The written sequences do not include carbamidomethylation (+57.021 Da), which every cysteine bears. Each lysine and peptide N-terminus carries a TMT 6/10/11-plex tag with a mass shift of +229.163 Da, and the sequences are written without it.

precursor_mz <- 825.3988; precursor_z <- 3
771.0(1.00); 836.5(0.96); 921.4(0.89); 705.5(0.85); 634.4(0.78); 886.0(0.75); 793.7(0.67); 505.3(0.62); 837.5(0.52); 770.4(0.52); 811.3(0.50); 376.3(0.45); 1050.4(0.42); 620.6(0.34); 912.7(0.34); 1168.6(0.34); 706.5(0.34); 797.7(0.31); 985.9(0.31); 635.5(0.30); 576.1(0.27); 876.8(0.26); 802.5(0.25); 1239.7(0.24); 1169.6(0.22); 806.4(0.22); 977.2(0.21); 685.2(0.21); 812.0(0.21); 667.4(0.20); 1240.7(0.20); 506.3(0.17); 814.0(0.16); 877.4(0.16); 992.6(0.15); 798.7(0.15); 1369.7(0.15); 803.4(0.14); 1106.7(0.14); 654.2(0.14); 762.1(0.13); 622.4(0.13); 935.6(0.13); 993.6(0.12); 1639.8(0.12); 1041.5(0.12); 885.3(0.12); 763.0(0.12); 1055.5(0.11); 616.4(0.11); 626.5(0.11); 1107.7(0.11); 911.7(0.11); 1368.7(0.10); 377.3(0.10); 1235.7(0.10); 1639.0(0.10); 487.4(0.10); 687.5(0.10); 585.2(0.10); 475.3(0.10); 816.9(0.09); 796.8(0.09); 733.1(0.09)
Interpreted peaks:
y1 376.3
y2 505.3
y3 634.4
y4 705.5
y5 836.5
y6 935.6
y7 992.6
y8 1106.7
y9 1235.7
y10^2 654.2
b3 475.3
b4 622.4
b9 1055.5
b10 1168.6
b10^2 585.2
b11 1239.7
b11^2 620.6
b12 1368.7
b12^2 685.2
b14^2 770.4
b15 1639.0
b16^2 885.3
b17^2 921.4
b18^2 985.9
b19^2 1050.4
y2-18 487.4
y3-18 616.4
y4-18 687.5
b13-18^2 733.1
y1 13C 377.3
y2 13C 506.3
y3 13C 635.5
y4 13C 706.5
y5 13C 837.5
y8 13C 1107.7
b10 13C 1169.6
b11 13C 1240.7
b15 13C 1639.8
Sequence: SSAM(+15.99)SSDGSLAENGVMAEEK, probability 99%
Mods: oxidation on M4 | Precursor error: +1.1 ppm | Species: Homo sapiens | Neutral mass: 2473.175 Da

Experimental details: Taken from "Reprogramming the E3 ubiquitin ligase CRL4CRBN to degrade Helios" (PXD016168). Species of origin: Homo sapiens. The sample: run type: fraction series; strain: Jurkat; material: cells; health: T-cell acute lymphoblastic leukemia cell line; time: 4 hours; tmt channels: vehicle (DMSO) x3, ALV1 1 µM, ALV2 1 µM; fraction: 18. Digestion was done with trypsin. Instrument used: Orbitrap Fusion Lumos. Fragmentation used: CID. The fragment scans are low resolution (about ±0.5 m/z).